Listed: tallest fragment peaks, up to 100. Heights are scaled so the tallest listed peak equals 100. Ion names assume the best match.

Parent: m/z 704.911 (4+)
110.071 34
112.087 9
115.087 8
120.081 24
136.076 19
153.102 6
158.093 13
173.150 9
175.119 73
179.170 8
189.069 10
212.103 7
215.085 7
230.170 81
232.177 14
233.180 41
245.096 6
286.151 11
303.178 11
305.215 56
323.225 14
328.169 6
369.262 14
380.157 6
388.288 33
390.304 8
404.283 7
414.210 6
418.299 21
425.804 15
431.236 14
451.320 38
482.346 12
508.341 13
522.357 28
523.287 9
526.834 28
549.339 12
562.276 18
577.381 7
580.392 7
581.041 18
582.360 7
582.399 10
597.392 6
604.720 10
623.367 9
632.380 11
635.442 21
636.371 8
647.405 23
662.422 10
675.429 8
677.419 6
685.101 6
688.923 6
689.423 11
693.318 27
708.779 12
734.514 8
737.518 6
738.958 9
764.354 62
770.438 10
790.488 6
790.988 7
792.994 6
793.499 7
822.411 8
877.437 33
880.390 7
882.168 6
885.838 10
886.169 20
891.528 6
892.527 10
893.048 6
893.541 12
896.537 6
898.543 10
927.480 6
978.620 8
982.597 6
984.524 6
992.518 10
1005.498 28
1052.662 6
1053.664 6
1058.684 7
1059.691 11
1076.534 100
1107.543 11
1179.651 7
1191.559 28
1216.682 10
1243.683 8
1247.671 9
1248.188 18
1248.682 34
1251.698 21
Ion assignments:
ion	m/z
y1	175.119
y2	303.178
y3	431.236
y4	562.276
y5	693.318
y6	764.354
y7	877.437
y8	1005.498
y9	1076.534
y10	1191.559
y13(2+)	927.480
b1	737.518
b1(2+)	369.262
b2(2+)	425.804
b3(2+)	482.346
b5(2+)	597.392
b7(3+)	581.041
b8(3+)	604.720
b9(3+)	647.405
b10(3+)	685.101
b11(3+)	708.779
y1-NH3	158.093
y2-NH3	286.151
y3-NH3	414.210
b11-H2O(2+)	1053.664
immonium R-NH3	112.087
cleaved tag	305.215
Candidates, best first:
1) [+304.2071]-K[+304.2071]LLTEK[+304.2071]DAQIAMMQQR: very high
Modifications: a TMTpro tag on the N-terminus, a TMTpro tag on K1 and a TMTpro tag on K6; Elemental formula: C104[13C]21H217N27[15N]6O34S2; Monoisotopic mass: 2815.6234 Da; Explained intensity: 40%; From protein: Nuclear mitotic apparatus protein 1 (NUMA1, Q14980); Taxon: Homo sapiens

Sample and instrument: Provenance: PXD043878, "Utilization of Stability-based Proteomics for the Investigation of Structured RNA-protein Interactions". Sample: Homo sapiens. Recorded for this sample: strain: LNCaP; material: nuclear lysate. Digestion protease: trypsin. The peptide ions were fragmented by HCD; the mass spectrometer was Orbitrap Exploris 480.